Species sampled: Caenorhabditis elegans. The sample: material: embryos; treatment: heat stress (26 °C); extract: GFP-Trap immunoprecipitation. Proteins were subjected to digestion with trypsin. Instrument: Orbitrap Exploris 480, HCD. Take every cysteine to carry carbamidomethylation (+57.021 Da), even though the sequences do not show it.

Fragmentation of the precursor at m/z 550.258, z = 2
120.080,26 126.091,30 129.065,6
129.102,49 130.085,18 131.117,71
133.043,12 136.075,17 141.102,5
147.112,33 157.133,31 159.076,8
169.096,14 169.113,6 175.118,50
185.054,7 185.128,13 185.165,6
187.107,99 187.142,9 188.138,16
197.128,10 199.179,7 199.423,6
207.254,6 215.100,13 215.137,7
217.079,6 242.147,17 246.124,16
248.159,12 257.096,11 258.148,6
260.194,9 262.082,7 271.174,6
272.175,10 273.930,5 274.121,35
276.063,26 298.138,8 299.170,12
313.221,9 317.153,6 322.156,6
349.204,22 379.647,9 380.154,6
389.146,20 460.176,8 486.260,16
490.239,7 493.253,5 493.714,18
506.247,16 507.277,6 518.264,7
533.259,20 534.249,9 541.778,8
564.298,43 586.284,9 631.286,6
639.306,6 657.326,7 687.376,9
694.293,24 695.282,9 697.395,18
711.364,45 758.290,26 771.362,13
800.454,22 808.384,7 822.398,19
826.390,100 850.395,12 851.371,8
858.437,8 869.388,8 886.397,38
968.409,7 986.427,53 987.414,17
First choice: LCDFGSATTK 0.99
Mods: only the fixed ones
Formula: C46H74N12O17S
Calculated monoisotopic mass: 1098.5016 Da
Taxon: Caenorhabditis elegans
Residues the ladder does not order: S6-A7
Interpreted peaks: 120.08 immonium F; 129.10 y1-H2O; 130.09 y1-NH3; 133.04 immonium C(cam); 147.11 y1; 246.12 a2; 248.16 y2; 274.12 b2; 349.20 y3; 389.15 b3; 493.71 y9^2; 507.28 y5; 564.30 y6; 711.36 y7; 808.38 y8-H2O; 826.39 y8; 968.41 y9-H2O; 986.43 y9